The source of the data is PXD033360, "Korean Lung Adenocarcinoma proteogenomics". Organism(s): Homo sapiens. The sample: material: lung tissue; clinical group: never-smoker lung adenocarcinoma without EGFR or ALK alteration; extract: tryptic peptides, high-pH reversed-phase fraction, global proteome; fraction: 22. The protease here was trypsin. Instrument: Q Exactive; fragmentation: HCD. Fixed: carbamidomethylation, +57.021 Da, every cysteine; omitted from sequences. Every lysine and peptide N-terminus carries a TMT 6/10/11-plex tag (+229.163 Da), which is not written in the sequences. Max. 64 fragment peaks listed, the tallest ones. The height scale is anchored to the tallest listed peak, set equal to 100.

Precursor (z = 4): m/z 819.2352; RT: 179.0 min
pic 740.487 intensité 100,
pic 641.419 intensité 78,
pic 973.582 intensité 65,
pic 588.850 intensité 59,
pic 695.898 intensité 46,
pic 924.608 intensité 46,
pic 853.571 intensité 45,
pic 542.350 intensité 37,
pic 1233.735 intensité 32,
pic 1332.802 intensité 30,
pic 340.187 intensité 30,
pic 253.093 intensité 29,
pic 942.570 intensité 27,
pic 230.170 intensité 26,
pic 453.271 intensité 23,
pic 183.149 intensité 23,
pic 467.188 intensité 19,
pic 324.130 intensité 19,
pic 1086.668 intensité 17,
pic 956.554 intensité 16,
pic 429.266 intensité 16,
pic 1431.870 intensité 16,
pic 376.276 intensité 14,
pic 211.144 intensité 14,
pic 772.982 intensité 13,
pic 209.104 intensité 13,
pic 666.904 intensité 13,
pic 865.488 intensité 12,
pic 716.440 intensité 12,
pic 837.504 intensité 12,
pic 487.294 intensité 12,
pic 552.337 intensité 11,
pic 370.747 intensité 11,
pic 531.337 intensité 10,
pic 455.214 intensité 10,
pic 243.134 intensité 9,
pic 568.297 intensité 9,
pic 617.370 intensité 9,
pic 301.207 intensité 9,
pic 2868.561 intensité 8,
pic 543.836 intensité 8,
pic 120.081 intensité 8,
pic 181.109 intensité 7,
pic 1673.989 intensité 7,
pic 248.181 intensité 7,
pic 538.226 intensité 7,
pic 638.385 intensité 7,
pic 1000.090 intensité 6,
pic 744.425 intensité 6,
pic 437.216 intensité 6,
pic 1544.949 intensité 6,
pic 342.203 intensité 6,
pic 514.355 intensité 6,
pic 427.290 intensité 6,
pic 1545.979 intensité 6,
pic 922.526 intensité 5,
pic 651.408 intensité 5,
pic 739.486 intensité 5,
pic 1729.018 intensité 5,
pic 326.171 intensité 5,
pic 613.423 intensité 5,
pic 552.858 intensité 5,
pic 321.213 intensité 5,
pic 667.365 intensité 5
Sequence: AQLVVIAHDVDPIELVVFLPALCRK (prob. 99%)
Modifications: only the fixed ones
Calculated monoisotopic mass: 3272.9089 Da
Explained intensity: 93%
Species: Homo sapiens
Assignments: 120.08: imm. F, 181.11: int. AH-CO, 183.15: int. PI-CO, 209.10: int. AH, 211.14: int. PI, 230.17: tag ion, 243.13: int. IE, 253.09: int. HD, 301.21: b1, 324.13: int. AHD, 326.17: int. DPI, 340.19: int. PIE, 342.20: int. ELV, 376.28: y1, 429.27: b2, 437.22: int. IAHD, 453.27: int. PIEL, 455.21: int. DPIE, 467.19: int. HDVD, 487.29: y6²⁺, 514.36: a3, 531.34: b8²⁺, 542.35: b3, 543.84: y7²⁺, 552.34: int. PIELV, 588.85: b9²⁺, 613.42: a4, 617.37: y8²⁺, 638.39: b10²⁺, 641.42: b4, 651.41: int. PIELVV, 666.90: y9²⁺, 695.90: b11²⁺, 716.44: y10²⁺, 740.49: b5, 744.43: b12²⁺, 772.98: y11²⁺, 837.50: y12²⁺, 853.57: b6, 865.49: b14²⁺, 924.61: b7, 942.57: y14²⁺, 956.55: y6-NH3, 973.58: y6, 1000.09: y15²⁺, 1086.67: y7, 1233.74: y8, 1332.80: y9, 1431.87: y10, 1544.95: y11, 1673.99: y12